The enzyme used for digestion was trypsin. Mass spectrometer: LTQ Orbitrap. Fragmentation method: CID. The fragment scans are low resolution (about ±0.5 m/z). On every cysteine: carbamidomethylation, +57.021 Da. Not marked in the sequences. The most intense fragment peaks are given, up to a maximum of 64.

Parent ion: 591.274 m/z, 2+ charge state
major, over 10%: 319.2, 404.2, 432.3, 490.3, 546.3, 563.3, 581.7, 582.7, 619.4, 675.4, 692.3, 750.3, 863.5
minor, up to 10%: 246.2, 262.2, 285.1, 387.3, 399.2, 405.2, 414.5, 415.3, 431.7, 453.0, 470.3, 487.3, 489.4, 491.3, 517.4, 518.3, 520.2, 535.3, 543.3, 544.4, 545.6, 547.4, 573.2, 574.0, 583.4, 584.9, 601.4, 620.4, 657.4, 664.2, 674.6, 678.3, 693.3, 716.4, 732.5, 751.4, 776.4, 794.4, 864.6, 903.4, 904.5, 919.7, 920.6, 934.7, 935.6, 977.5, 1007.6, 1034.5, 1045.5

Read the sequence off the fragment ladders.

Precursor (2+) at m/z 591.274: neutral mass 1180.533 Da.

y-ion series, C-terminus onward, starting at 19.018 (water plus a proton):
y2 262.2: +243.2 = maybe D + K/Q, or E + N, or G + W, or R + S; order not shown
y4 490.3: +228.1 = maybe D + L/I, or E + V, or M + P, or N + N; order not shown
y5 619.4: +129.1 = E
y6 750.3: +130.9 = M
y7 863.5: +113.2 = L/I
y8 977.5: +114.0 = N
Delta (MH+ - last y): 204.0 = maybe F + G, or G + M(+15.99); order not shown

The b ions, taken from the N-terminus, build up from a proton (1.007):
b? 319.2: +318.2 = a stretch of undetermined residues
b? 432.3: +113.1 = L/I
b? 563.3: +131.0 = M
b? 692.3: +129.0 = E
b? 1007.6: +315.3 = maybe E + W; order not shown
(MH+ - H2O) less the final b ion: 155.9 = R

The complement of y 262.2 lies 87.3 from b 1007.6: S

These steps get as far as <gap 204.0>NLME<gap 228.1>SR, leaving the gaps open. Read L as L or I.

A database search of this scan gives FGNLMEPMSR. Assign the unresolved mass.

FG accounts for the 204.0 gap (calc. 204.090).
PM accounts for the 228.1 gap (calc. 228.093).
Whole peptide: calculated 1180.537 Da, measured 1180.533.

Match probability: 99%
What each peak is: [(262.2, "y2"), (490.3, "y4"), (619.4, "y5"), (750.3, "y6"), (863.5, "y7"), (977.5, "y8"), (489.4, "y8^2"), (319.2, "b3"), (432.3, "b4"), (563.3, "b5"), (692.3, "b6"), (1007.6, "b9"), (601.4, "y5-H2O"), (546.3, "b5-NH3"), (675.4, "b6-NH3"), (404.2, "a4"), (582.7, "parent-H2O^2"), (491.3, "y4 isotope"), (547.4, "b5-NH3 isotope"), (620.4, "y5 isotope"), (693.3, "b6 isotope"), (751.4, "y6 isotope"), (864.6, "y7 isotope")]